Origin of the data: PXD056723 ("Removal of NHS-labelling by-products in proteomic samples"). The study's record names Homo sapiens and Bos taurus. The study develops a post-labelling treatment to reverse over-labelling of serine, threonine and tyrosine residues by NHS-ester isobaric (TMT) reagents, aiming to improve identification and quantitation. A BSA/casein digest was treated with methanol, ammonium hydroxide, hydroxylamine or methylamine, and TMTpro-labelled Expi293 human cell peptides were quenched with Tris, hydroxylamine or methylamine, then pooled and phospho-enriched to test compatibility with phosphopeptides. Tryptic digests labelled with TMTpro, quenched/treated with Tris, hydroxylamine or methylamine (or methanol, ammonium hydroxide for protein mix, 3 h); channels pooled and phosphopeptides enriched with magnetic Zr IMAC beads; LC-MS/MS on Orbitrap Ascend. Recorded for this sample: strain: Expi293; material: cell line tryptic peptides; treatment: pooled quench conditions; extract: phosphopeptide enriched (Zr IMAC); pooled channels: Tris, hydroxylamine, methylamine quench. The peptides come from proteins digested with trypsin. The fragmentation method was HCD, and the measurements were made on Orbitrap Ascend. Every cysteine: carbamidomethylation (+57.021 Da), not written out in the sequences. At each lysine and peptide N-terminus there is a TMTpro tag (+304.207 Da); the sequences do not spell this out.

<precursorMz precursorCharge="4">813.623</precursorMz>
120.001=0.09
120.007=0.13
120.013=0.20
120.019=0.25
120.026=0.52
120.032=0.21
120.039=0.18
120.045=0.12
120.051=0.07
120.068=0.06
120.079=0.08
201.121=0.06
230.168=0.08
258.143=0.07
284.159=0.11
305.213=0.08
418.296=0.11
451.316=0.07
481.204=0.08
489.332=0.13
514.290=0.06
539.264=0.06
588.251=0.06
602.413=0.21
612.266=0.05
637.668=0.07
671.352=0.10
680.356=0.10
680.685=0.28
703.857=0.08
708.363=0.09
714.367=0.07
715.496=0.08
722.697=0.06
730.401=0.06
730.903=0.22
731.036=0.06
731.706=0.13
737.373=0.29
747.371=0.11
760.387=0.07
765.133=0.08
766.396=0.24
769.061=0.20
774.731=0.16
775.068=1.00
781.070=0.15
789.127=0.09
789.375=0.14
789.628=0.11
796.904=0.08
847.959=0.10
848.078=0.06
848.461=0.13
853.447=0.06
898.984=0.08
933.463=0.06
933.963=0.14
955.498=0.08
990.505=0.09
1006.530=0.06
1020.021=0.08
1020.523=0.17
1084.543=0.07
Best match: S[Phospho]AS[Phospho]PHDVDLCLVSPCEFEHRK - probable
Modified residues: phosphorylation on S1 and phosphorylation on S3; Calculated monoisotopic mass: 3250.4839 Da; Share of listed intensity explained: 17%; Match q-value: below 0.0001; Measured neutral mass: 3250.463 Da
What each peak is: imm. F at 120.079; whole tag at 305.213; y(1) at 451.316; b(6)-H3PO4++ at 481.204; b(8)-H3PO4++ at 588.251; b(3)-H3PO4 at 612.266; y(8)++ at 703.857; y(15)+++ at 731.706; y(9)++ at 747.371; parent-H3PO4++++ at 789.127; parent-H3PO4++++ isotope at 789.375; parent-H3PO4++++ 2nd isotope at 789.628; y(10)++ at 796.904; y(18)+++ at 848.078; y(11)++ at 853.447; y(12)++ at 933.463; y(12)++ isotope at 933.963